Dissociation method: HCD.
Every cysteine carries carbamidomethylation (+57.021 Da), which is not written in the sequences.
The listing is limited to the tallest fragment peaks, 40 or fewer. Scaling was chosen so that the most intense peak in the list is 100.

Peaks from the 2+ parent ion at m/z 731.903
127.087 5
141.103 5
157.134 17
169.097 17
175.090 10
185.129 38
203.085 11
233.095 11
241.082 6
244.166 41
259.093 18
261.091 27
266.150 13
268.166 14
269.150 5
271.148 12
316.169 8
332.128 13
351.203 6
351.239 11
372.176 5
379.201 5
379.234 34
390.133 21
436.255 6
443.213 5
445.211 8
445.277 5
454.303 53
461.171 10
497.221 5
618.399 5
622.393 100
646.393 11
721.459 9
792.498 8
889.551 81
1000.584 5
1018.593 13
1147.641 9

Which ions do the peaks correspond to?
y2+ = 244.17, y4+ = 454.30, y6+ = 622.39, y7+ = 721.46, y8+ = 792.50, y9+ = 889.55, y9++ = 445.28, y10+ = 1018.59, y11+ = 1147.64, b2+ = 185.13, b3+ = 316.17, b4+ = 445.21, y10-H2O+ = 1000.58, a2+ = 157.13, internal PA-CO = 141.10, internal PA = 169.10, internal AM-CO = 175.09, internal AM = 203.09, internal ME-CO = 233.10, internal EE-H2O = 241.08, internal EE = 259.09, internal ME = 261.09, internal PAP = 266.15, internal PAV = 268.17, internal AME = 332.13, internal PAPL = 379.23, internal MEE = 390.13, internal PAVPA = 436.26, internal AMEE = 461.17

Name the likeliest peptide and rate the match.
#1 IAMEEPAVPAPLPK: 0.99

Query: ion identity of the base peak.
Identity of m/z 622.393: y6+ - the last 6 residues (PAPLPK), charge 1+.

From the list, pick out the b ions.
b2, b3 and b4.

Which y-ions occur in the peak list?
y2, y4, y6, y7, y8, y9, y10 and y11.